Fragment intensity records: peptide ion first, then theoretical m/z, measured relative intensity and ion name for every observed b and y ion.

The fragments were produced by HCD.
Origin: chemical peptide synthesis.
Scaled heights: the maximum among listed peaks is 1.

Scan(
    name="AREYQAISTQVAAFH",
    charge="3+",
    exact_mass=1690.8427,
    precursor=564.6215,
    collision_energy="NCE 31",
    masses=[156.077,228.146,303.145,324.659,336.677,357.188,360.177,374.182,387.201,416.719,445.219,460.235,487.259,520.251,544.288,624.323,648.310,672.346,719.347,773.394,832.431,860.426,919.463,973.510,1020.511,1148.569],
    heights=[0.550,0.020,0.280,0.190,0.030,0.020,0.250,0.210,0.040,0.080,0.420,0.100,0.030,0.070,0.340,0.020,0.260,0.100,1.000,0.110,0.280,0.290,0.090,0.030,0.030,0.040],
    annotation=["y1","b2","y2","b5^2+","y6^2+","b3","b6^2+","y3","y7^2+","b7^2+","y4","b8^2+","y9^2+","b4","y5","b11^2+","b5","y6","b6","y7","b7","y8","b8","y9","b9","b10"]
)

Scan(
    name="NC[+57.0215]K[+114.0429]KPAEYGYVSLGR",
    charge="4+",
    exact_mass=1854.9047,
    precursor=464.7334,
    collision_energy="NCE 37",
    masses=[173.116,175.119,216.632,232.140,275.081,345.224,432.257,471.727,517.219,531.325,553.258,581.769,645.314,813.404,942.446,1162.531],
    heights=[0.010,0.160,0.010,0.270,0.060,0.200,1.000,0.020,0.040,0.160,0.010,0.020,0.020,0.010,0.020,0.020],
    annotation=["y3^2+","y1","y4^2+","y2","b2","y3","y4","b7^2+","b3","y5","b8^2+","b9^2+","b4","b6","b7","b9"]
)

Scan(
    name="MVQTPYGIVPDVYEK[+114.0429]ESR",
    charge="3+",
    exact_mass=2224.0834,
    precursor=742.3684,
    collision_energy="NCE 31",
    masses=[175.119,231.116,262.151,359.175,391.194,460.222,463.222,512.757,570.270,618.796,633.331,668.331,720.339,753.383,762.374,777.360,834.915,883.441,890.444,925.437,933.965,989.512,1024.506,1139.533,1236.585,1335.654,1448.738,1505.759,1668.823,1765.875],
    heights=[0.040,0.160,0.080,0.220,0.060,0.130,0.060,0.040,0.020,0.650,0.150,0.110,0.010,0.030,0.180,0.100,0.020,0.220,0.110,0.290,0.080,0.060,0.130,0.100,1.000,0.150,0.020,0.040,0.010,0.010],
    annotation=["y1","b2","y2","b3","y3","b4","y6^2+","y7^2+","y8^2+","y9^2+","y4","y10^2+","b6","y12^2+","y5","b7","y13^2+","y14^2+","b8","y6","y15^2+","b9","y7","y8","y9","y10","y11","y12","y13","y14"]
)

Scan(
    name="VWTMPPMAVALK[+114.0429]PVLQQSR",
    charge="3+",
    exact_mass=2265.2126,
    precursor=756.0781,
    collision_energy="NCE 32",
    masses=[175.119,262.151,286.155,387.203,390.210,414.240,518.268,535.309,631.352,730.421,826.469,827.473,874.996,914.426,940.516,1069.611,1182.695,1253.732,1352.801,1423.838,1554.878,1651.931],
    heights=[0.030,0.010,0.250,0.190,0.030,0.030,0.030,0.040,0.070,0.020,0.060,0.710,1.000,0.010,0.020,0.130,0.090,0.150,0.050,0.030,0.010,0.040],
    annotation=["y1","y2","b2","b3","y3","y7^2+","y4","y8^2+","y5","y6","y14^2+","y7","y15^2+","b8","y16^2+","y8","y9","y10","y11","y12","y13","y14"]
)